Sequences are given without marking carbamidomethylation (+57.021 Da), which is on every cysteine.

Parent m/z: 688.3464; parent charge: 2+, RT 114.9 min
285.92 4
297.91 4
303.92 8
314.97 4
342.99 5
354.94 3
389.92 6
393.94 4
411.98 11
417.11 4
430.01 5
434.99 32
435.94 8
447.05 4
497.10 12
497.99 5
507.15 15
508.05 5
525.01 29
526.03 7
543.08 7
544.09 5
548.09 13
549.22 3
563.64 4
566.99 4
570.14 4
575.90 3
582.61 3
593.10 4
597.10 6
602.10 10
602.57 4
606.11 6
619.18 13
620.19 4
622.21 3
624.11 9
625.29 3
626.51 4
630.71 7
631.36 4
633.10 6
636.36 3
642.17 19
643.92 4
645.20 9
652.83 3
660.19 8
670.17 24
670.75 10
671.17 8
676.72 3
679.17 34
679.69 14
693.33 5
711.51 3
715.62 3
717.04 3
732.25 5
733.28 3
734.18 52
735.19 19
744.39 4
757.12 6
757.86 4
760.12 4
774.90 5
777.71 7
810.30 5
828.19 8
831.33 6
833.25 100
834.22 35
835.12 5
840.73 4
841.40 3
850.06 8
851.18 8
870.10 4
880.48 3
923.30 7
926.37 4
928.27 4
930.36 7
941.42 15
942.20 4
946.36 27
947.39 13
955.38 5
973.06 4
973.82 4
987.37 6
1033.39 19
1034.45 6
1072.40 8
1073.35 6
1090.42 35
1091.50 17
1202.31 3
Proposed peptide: DGIGSIVDAIMER
Reliability: 99%
Elemental formula: C57H98N16O21S
Theoretical neutral mass: 1374.6813 Da
Bonds covered: 9 of 12
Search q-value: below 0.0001
From protein: 3-oxoadipate enol-lactonase (GGE16_004237, A0AAE2MMQ6)
Observed mass: 1374.678 Da
Fragment ions:
| m/z | ion |
|---|---|
| 833.25 | y7 |
| 734.18 | y6 |
| 834.22 | y7+i |
| 1090.42 | y10 |
| 679.17 | prec-H2O²⁺ |
| 434.99 | y3 |
| 946.36 | y8 |
| 735.19 | y6+i |
| 1033.39 | y9 |
| 642.17 | b7 |
| 1091.50 | y10+i |
| 941.42 | b10 |
| 548.09 | y4 |
| 619.18 | y5 |
| 947.39 | y8+i |
| 411.98 | b5-H2O |
| 602.10 | y11²⁺ or y5-NH3 |
| 624.11 | b7-H2O |
| 303.92 | y2 |
| 828.19 | b9 |
| 435.94 | y3+i |
| 543.08 | b6 |
| 923.30 | b10-H2O |
| 1034.45 | y9+i |
| 810.30 | b9-H2O |
| 430.01 | b5 |
| 342.99 | b4 |
| 620.19 | y5+i |
| 314.97 | a4 |
| 549.22 | y4+i |
| 625.29 | b7-H2O+i |

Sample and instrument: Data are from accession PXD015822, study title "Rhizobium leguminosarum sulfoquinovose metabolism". Sample species: Rhizobium cf. leguminosarum. Recorded for this sample: material: whole cell lysate; treatment: sulfoquinovose. Proteins were cut into peptides with trypsin. Acquired on LTQ Orbitrap Elite with CID. Fragment m/z values are accurate only to about 0.5.